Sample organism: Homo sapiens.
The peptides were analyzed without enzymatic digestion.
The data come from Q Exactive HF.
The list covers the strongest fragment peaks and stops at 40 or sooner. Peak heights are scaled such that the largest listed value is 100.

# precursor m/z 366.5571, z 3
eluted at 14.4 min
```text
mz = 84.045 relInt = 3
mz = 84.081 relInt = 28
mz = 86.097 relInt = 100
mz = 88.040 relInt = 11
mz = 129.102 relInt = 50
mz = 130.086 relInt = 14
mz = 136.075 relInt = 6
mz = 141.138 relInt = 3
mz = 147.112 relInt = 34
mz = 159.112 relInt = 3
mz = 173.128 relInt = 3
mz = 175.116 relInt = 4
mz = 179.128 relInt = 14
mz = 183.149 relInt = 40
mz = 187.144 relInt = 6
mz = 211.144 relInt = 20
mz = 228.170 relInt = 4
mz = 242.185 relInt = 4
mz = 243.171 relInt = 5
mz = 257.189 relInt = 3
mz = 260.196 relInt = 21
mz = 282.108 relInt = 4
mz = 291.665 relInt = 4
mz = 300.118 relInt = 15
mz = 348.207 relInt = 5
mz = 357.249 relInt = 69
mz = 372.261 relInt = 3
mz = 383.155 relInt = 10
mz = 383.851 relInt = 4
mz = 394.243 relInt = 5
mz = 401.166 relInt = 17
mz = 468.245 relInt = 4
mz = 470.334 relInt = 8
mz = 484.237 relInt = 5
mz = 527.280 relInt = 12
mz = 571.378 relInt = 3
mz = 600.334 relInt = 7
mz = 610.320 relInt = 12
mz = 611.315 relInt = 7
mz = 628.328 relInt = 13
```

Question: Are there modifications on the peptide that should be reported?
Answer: Modifications to report: none.

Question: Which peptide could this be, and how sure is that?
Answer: KVPSDTLPLK - secure

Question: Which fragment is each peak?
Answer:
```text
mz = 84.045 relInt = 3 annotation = ?
mz = 84.081 relInt = 28 annotation = immonium K-NH3
mz = 86.097 relInt = 100 annotation = immonium L/I
mz = 88.040 relInt = 11 annotation = immonium D
mz = 129.102 relInt = 50 annotation = y1-H2O
mz = 130.086 relInt = 14 annotation = y1-NH3
mz = 136.075 relInt = 6 annotation = ?
mz = 141.138 relInt = 3 annotation = ?
mz = 147.112 relInt = 34 annotation = y1
mz = 159.112 relInt = 3 annotation = ?
mz = 173.128 relInt = 3 annotation = ?
mz = 175.116 relInt = 4 annotation = ?
mz = 179.128 relInt = 14 annotation = y3++
mz = 183.149 relInt = 40 annotation = ?
mz = 187.144 relInt = 6 annotation = ?
mz = 211.144 relInt = 20 annotation = b2-NH3
mz = 228.170 relInt = 4 annotation = b2
mz = 242.185 relInt = 4 annotation = y2-H2O
mz = 243.171 relInt = 5 annotation = y2-NH3
mz = 257.189 relInt = 3 annotation = ?
mz = 260.196 relInt = 21 annotation = y2
mz = 282.108 relInt = 4 annotation = internal PSD-H2O
mz = 291.665 relInt = 4 annotation = ?
mz = 300.118 relInt = 15 annotation = internal PSD
mz = 348.207 relInt = 5 annotation = ?
mz = 357.249 relInt = 69 annotation = y3
mz = 372.261 relInt = 3 annotation = ?
mz = 383.155 relInt = 10 annotation = ?
mz = 383.851 relInt = 4 annotation = ?
mz = 394.243 relInt = 5 annotation = b4-H2O
mz = 401.166 relInt = 17 annotation = internal PSDT
mz = 468.245 relInt = 4 annotation = ?
mz = 470.334 relInt = 8 annotation = y4
mz = 484.237 relInt = 5 annotation = ?
mz = 527.280 relInt = 12 annotation = b5
mz = 571.378 relInt = 3 annotation = y5
mz = 600.334 relInt = 7 annotation = a6
mz = 610.320 relInt = 12 annotation = b6-H2O
mz = 611.315 relInt = 7 annotation = ?
mz = 628.328 relInt = 13 annotation = b6
```

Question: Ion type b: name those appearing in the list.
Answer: b2, b5 and b6.

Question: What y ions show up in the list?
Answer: y1, y2, y3, y4 and y5.